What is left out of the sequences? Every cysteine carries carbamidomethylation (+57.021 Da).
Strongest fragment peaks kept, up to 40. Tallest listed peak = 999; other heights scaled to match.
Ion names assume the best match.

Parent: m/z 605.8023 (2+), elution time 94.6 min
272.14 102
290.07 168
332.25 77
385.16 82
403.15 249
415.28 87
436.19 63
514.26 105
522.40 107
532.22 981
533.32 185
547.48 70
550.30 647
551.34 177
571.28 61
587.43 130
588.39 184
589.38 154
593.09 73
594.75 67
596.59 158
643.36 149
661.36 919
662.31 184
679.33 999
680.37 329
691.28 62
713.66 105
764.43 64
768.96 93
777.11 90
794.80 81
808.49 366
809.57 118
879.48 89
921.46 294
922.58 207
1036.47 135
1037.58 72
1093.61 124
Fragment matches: 290.07 y3+; 532.22 y5+; 661.36 y6+; 808.49 y7+; 879.48 y8+; 332.25 b3+; 550.30 b5+; 679.33 b6+; 921.46 b8+; 1036.47 b9+; 1093.61 b10+; 272.14 y3-H2O+; 514.26 y5-H2O+; 643.36 y6-H2O+; 385.16 b4-H2O+ or y4-H2O+; 403.15 y4+ or b4+; 596.59 parent-H2O++; 533.32 y5+ M+1; 551.34 b5+ M+1; 662.31 y6+ M+1; 680.37 b6+ M+1; 809.57 y7+ M+1; 922.58 b8+ M+1; 1037.58 b9+ M+1
Best match: ALFAFEEIDGV
Certainty: 0.99
Monoisotopic mass: 1209.5918 Da
Precursor error: -1.4 ppm
Matched intensity: 82%
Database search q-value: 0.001
Termini: one end was not made by the enzyme

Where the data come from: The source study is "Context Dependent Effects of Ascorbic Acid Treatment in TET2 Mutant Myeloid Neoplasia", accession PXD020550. The sample is from Homo sapiens. The study examines how ascorbic acid restores TET2 dioxygenase activity in TET2-mutant myeloid neoplasia and how lysine acetylation of TET2 modulates this effect. These runs are LC-MS/MS analyses of TET2 protein, ectopically expressed in HEK293T cells and immunoprecipitated, to map lysine acetylation sites. The sample was digested using trypsin. The spectra come from LTQ Orbitrap Elite, and fragmentation was by CID. Fragment m/z values are accurate only to about 0.5.